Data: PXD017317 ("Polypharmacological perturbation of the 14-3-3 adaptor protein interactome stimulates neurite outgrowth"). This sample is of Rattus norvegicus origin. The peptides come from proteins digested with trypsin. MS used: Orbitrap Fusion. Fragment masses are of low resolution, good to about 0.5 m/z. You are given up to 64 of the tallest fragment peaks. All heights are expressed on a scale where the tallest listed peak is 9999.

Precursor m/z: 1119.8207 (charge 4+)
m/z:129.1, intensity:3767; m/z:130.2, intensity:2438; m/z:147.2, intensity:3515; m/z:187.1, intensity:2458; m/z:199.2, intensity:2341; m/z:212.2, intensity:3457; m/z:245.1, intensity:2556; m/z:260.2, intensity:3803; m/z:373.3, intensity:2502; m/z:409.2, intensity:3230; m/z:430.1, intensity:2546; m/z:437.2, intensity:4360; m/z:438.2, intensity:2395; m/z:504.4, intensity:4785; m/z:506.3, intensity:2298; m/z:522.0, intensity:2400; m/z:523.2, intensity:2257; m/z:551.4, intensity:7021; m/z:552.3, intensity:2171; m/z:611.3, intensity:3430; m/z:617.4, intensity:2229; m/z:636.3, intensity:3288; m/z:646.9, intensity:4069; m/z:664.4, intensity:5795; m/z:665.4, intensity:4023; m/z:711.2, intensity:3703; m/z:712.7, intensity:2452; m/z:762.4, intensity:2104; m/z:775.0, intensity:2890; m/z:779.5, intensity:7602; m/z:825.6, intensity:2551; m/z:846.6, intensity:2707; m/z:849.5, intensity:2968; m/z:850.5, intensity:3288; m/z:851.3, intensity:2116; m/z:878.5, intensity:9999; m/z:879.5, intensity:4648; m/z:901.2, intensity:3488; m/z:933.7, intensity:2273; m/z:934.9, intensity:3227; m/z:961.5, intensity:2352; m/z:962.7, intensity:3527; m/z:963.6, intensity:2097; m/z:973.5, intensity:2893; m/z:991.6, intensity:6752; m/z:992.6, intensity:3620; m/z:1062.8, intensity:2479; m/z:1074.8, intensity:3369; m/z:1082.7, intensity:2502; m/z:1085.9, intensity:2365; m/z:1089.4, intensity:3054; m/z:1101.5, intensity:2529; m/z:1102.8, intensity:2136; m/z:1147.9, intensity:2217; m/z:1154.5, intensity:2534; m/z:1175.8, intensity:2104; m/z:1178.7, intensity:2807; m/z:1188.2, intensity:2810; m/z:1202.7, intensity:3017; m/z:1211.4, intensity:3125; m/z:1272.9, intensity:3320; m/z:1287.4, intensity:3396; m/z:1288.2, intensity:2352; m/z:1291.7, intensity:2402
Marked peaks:
129.1 y1-18
147.2 y1
187.1 y3^2
260.2 y2
373.3 y3
437.2 b4
504.4 y4
551.4 b5
552.3 b5+i
617.4 y5
664.4 b6
711.2 b13^2
762.4 b7-17 or y20^3
775.0 b14^2
779.5 b7
846.6 y7
878.5 b8
879.5 b8+i
961.5 y8
973.5 b9-18
991.6 b9
992.6 b9+i
1062.8 y28^3
1074.8 y9
1101.5 b30^3
1287.4 b35^3
1291.7 b12
ID: LGEHNIDVLEGNEQFINAAKIITHPNFN[Deamidated]GNTLDNDIMLIK
Probability: 0.40
Could also be: LGEHNIDVLEGNEQFINAAKIITHPNFNGNTLDNDIMLIK with an M+1 precursor (0.20); LGEHNIDVLEGNEQFIN[Deamidated]AAKIITHPNFNGNTLDNDIMLIK (0.10); LGEHNIDVLEGNEQFINAAKIITHPNFNGN[Deamidated]TLDNDIMLIK (0.10); other (0.20)